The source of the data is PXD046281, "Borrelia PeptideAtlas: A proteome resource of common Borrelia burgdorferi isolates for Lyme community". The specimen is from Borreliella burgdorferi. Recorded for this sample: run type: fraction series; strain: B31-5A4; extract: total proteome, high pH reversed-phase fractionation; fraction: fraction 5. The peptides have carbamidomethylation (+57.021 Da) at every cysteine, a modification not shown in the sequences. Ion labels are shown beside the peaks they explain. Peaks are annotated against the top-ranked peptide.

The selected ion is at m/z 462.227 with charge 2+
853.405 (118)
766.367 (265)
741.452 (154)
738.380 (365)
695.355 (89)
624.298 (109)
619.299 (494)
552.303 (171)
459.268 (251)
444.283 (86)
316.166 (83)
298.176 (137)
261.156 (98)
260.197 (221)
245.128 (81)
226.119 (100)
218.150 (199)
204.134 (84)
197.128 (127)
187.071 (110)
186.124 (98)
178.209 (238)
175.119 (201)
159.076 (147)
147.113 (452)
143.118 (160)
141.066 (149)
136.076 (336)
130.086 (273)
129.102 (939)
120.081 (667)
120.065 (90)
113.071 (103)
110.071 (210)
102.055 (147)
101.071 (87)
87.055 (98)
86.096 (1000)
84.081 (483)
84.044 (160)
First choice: unassigned